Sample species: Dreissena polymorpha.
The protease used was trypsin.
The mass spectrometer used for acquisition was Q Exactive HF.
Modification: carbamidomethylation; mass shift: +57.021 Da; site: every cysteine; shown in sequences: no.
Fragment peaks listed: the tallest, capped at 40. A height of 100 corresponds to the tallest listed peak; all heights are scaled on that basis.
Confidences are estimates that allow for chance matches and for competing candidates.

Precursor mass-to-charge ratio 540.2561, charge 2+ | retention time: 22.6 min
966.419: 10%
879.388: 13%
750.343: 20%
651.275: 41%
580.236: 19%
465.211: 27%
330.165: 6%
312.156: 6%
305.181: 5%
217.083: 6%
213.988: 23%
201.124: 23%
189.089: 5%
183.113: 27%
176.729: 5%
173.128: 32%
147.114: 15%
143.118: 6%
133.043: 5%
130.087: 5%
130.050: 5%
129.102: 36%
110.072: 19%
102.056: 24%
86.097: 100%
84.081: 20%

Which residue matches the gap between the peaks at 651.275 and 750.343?
Observed difference: 99.068. Matching residue: valine (V). Residue mass: 99.068.

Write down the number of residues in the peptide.
10 residues in total.

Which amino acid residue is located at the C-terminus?
K = lysine.

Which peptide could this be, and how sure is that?
LSEVADCSAK
P(correct): 0.99
Other candidates: nothing close

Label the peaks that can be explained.
147.114 [y1]; 305.181 [y3]; 465.211 [y4]; 580.236 [y5]; 651.275 [y6]; 750.343 [y7]; 879.388 [y8]; 966.419 [y9]; 201.124 [b2]; 330.165 [b3]; 129.102 [y1-18]; 130.087 [y1-17]; 183.113 [b2-18]; 312.156 [b3-18]; 173.128 [a2]; 189.089 [int(SE-28)]; 217.083 [int(SE)]; 84.081 [immonium K-17]; 86.097 [immonium L/I]; 102.056 [immonium E]; 133.043 [immonium C(cam)]